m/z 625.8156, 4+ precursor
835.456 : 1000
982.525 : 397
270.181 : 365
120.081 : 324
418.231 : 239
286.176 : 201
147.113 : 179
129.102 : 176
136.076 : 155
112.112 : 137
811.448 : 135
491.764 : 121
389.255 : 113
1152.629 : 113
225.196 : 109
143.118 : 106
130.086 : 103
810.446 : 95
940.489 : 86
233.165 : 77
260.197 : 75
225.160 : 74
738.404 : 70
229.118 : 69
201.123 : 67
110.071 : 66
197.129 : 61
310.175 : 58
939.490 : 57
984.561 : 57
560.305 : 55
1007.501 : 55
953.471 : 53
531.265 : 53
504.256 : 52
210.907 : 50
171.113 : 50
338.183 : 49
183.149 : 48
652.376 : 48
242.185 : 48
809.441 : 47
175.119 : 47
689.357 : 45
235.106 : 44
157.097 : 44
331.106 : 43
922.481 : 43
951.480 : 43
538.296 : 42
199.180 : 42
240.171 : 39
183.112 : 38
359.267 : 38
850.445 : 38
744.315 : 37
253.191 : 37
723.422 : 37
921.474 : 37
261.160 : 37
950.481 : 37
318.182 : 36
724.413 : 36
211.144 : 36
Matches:
- [Delta:H(2)C(2)]-ILNNGHAFNVEFDDSQDKAVLK (possible, 40%)
- anything else (possible, 60%)
Neutral mass: 2499.233 Da
Labelled peaks:
835.456 : 1000 (?)
982.525 : 397 (?)
270.181 : 365 (?)
120.081 : 324 (imm. F)
418.231 : 239 (?)
286.176 : 201 (?)
147.113 : 179 (y1)
129.102 : 176 (y1-H2O)
136.076 : 155 (?)
112.112 : 137 (a1)
811.448 : 135 (?)
491.764 : 121 (?)
389.255 : 113 (?)
1152.629 : 113 (?)
225.196 : 109 (a2)
143.118 : 106 (?)
130.086 : 103 (y1-NH3)
810.446 : 95 (?)
940.489 : 86 (?)
233.165 : 77 (?)
260.197 : 75 (y2)
225.160 : 74 (?)
738.404 : 70 (?)
229.118 : 69 (?)
201.123 : 67 (?)
110.071 : 66 (imm. H)
197.129 : 61 (?)
310.175 : 58 (?)
939.490 : 57 (?)
984.561 : 57 (?)
560.305 : 55 (?)
1007.501 : 55 (b9)
953.471 : 53 (?)
531.265 : 53 (?)
504.256 : 52 (b9++)
210.907 : 50 (?)
171.113 : 50 (?)
338.183 : 49 (b6++)
183.149 : 48 (?)
652.376 : 48 (?)
242.185 : 48 (y2-H2O)
809.441 : 47 (?)
175.119 : 47 (?)
689.357 : 45 (?)
235.106 : 44 (?)
157.097 : 44 (?)
331.106 : 43 (?)
922.481 : 43 (?)
951.480 : 43 (?)
538.296 : 42 (b5)
199.180 : 42 (?)
240.171 : 39 (?)
183.112 : 38 (?)
359.267 : 38 (y3)
850.445 : 38 (?)
744.315 : 37 (?)
253.191 : 37 (b2)
723.422 : 37 (?)
921.474 : 37 (?)
261.160 : 37 (?)
950.481 : 37 (?)
318.182 : 36 (?)
724.413 : 36 (?)
211.144 : 36 (?)

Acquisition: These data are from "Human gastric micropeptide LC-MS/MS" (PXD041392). The sample derives from Homo sapiens. Sample conditions: extract: 3-10 kDa ultrafiltration fraction. Digested with trypsin. The spectra come from Orbitrap Fusion Lumos, and fragmentation was by HCD.